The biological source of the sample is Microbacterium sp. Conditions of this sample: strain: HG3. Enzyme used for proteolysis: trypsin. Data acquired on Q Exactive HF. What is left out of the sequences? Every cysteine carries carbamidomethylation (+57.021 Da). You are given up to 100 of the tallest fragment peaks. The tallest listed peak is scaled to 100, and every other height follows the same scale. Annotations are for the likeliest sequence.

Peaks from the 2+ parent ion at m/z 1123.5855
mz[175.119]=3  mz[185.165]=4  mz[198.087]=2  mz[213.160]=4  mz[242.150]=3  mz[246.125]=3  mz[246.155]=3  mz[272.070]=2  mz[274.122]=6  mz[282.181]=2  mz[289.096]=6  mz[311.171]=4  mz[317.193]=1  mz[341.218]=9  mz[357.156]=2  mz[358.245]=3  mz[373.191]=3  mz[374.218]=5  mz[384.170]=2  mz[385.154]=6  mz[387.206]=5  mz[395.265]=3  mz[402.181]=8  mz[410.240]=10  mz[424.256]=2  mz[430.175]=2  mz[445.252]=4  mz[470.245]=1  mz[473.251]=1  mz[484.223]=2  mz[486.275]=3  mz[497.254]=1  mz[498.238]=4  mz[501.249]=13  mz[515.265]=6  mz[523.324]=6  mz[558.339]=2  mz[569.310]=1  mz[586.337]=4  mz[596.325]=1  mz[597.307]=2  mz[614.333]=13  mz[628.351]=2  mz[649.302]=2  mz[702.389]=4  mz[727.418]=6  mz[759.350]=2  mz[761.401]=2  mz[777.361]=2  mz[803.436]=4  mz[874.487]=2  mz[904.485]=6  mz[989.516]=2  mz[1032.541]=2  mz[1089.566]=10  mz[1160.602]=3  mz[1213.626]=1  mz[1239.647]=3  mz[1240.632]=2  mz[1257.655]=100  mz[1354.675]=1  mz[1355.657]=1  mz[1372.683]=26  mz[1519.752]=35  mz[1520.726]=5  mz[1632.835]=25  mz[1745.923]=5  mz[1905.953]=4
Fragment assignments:
* 175.119 = y1 +R
* 246.155 = y2 +A
* 317.193 = y3 +A
* 374.218 = y4 +G
* 445.252 = y5 +A
* 558.339 = y6 +L
* 702.389 = y8 +GS
* 803.436 = y9 +T
* 904.485 = y10 +T
* 1032.541 = y11 +Q
* 1089.566 = y12 +G
* 1160.602 = y13 +A
* 1257.655 = y14 +P
* 1372.683 = y15 +D
* 1519.752 = y16 +F
* 1632.835 = y17 +I
* 1745.923 = y18 +I
* 1905.953 = y19 +C
* 213.160 = b2 +VI
* 341.218 = b3 +Q
* 501.249 = b4 +C
* 614.333 = b5 +I
* 727.418 = b6 +I
* 874.487 = b7 +F
* 989.516 = b8 +D
* 1239.647 = y14-18
* 1240.632 = y14-17
* 1354.675 = y15-18
* 1355.657 = y15-17
* 484.223 = b4-17
* 596.325 = b5-18
* 597.307 = b5-17
* 185.165 = a2
* 473.251 = a4
* 586.337 = a5
* 242.150 = int. IQ
* 246.125 = int. CI-28
* 274.122 = int. CI
* 289.096 = int. QC
* 387.206 = int. CII
* 402.181 = int. IQC
* 515.265 = int. IQCI
Top candidate: VIQCIIFDPAGQTTGSLAGAAR [0.99]
Chemical formula: C97H160N28O31S
Calculated monoisotopic mass: 2245.1525 Da
Mass error: +1.8 ppm
Measured neutral mass: 2245.156 Da